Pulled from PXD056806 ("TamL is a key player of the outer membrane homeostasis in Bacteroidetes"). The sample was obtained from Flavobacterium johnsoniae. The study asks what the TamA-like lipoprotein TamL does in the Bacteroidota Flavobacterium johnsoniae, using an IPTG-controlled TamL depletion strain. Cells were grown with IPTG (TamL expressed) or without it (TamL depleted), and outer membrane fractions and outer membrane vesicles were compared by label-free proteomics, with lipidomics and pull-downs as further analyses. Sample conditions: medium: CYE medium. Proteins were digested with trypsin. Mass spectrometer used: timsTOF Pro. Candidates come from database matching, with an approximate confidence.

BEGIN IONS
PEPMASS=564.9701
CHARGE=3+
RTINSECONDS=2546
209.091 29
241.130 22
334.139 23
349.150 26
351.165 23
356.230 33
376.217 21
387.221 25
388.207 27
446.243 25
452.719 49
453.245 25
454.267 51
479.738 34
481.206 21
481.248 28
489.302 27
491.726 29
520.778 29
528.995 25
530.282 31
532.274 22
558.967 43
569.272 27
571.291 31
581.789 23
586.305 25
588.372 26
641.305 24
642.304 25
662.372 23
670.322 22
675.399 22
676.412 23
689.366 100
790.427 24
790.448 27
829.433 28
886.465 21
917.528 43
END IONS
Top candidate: NKIDFASQNSVLTQK (confidence 90%)
Modified residues: none; Chemical formula: C73H121N21O25; Mass error: +2.5 ppm; Intensity explained: 27%; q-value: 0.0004; From protein: Outer membrane protein, cobalt-zinc-cadmium efflux system (SAMN05444388_11472, A0A1M5UNJ6); Residues: 109-123; Neutral mass: 1691.888 Da; Order not fixed by the main ion series: N1-I3, D4-A6, S7-N9, T13-K15
Fragment assignments:
- 689.366: b6
- 558.967: p-H2O+++
- 356.230: b3
- 489.302: y4
- 588.372: y5
- 453.245: b4-H2O
- 334.139: int. DFA
- 675.399: y6
- 376.217: y3